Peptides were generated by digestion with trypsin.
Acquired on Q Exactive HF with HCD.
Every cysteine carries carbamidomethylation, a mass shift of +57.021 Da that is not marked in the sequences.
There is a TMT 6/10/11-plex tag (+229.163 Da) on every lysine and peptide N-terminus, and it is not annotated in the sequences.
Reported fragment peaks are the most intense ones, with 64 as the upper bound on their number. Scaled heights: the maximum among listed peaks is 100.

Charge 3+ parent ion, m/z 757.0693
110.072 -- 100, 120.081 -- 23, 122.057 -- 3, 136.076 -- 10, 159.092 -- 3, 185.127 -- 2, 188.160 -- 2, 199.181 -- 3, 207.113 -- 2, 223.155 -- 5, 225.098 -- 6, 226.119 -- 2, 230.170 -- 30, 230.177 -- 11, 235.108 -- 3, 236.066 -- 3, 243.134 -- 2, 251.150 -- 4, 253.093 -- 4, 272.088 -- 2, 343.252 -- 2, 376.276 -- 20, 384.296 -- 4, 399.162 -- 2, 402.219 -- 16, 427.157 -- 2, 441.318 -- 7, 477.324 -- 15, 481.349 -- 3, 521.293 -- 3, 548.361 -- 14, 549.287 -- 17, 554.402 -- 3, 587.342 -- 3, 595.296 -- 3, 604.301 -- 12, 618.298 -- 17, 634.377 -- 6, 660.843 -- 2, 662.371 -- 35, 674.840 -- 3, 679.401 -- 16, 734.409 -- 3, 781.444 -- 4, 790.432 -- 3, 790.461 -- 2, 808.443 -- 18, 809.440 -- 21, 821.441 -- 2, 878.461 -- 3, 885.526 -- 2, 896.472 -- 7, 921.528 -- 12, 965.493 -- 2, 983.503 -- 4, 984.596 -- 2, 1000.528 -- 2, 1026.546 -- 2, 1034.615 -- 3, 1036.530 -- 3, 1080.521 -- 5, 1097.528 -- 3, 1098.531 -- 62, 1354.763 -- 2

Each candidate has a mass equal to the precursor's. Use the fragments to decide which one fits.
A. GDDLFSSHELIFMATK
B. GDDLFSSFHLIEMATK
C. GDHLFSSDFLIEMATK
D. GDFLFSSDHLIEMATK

Option D: GDFLFSSDHLIEMATK.

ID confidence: 0.99
Ion assignments: 110.072 = Imm-H | 120.081 = Imm-F | 207.113 = int(FS-CO) | 223.155 = int(HL-CO) | 225.098 = int(DH-CO) | 230.170 = tag ion | 235.108 = int(FS) | 243.134 = int(IE) | 251.150 = int(HL) | 253.093 = int(DH) | 376.276 = y1 | 402.219 = b2 | 427.157 = int(SSDH) | 477.324 = y2 | 521.293 = a3 | 548.361 = y3 | 549.287 = b3 | 618.298 = b9 2+ | 634.377 = a4 | 662.371 = b4 | 674.840 = b10 2+ | 679.401 = y4 | 781.444 = a5 | 790.432 = y5-H2O | 808.443 = y5 | 809.440 = b5 | 878.461 = b6-H2O | 896.472 = b6 | 921.528 = y6 | 965.493 = b7-H2O | 983.503 = b7 | 1034.615 = y7 | 1080.521 = b8-H2O | 1098.531 = b8